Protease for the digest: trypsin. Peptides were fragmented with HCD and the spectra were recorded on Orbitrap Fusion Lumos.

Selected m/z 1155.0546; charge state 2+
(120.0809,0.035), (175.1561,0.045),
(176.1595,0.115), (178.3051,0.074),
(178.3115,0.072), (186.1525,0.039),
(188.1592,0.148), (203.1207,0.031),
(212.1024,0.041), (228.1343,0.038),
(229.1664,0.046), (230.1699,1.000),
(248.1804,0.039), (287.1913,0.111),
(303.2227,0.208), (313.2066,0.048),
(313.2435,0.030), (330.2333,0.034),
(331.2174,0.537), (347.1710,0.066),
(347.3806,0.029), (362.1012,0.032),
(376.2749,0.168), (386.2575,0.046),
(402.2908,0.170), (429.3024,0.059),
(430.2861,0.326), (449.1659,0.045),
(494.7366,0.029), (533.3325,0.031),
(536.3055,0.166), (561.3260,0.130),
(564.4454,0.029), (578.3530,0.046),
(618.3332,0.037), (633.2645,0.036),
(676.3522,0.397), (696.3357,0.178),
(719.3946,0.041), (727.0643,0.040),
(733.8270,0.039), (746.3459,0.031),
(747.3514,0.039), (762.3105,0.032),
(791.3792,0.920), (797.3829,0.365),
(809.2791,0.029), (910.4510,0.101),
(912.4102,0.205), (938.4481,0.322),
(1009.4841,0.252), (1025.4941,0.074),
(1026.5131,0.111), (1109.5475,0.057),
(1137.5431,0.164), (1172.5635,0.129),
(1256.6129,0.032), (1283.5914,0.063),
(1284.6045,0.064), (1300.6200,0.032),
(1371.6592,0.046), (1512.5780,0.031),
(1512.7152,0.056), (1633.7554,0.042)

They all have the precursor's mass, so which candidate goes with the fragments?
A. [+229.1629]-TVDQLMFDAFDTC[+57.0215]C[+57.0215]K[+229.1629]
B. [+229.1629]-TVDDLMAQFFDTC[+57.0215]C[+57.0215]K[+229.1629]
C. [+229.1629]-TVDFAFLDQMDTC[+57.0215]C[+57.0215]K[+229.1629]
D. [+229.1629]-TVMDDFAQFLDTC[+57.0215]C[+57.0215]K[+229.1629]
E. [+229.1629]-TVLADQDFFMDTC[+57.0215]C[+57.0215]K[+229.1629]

D, [+229.1629]-TVMDDFAQFLDTC[+57.0215]C[+57.0215]K[+229.1629]. Matched b and y ions per candidate: 8 for A, 8 for B, 8 for C, 20 for D and 8 for E.

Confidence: secure, 99%
Peak assignments:
  376.2749 y1
  536.3055 y2
  696.3357 y3
  797.3829 y4
  912.4102 y5
  1025.4941 y6
  1172.5635 y7
  1300.6200 y8
  1371.6592 y9
  1633.7554 y11
  331.2174 b1
  430.2861 b2
  561.3260 b3
  676.3522 b4
  791.3792 b5
  938.4481 b6
  1009.4841 b7
  1137.5431 b8
  1284.6045 b9
  1512.7152 b11
  1283.5914 y8-NH3
  303.2227 a1
  402.2908 a2
  533.3325 a3
  910.4510 a6
  1109.5475 a8
  1256.6129 a9
  347.1710 internal FAQ
  362.1012 internal MDD
  449.1659 internal DDFA
  120.0809 immonium F
  230.1699 tag ion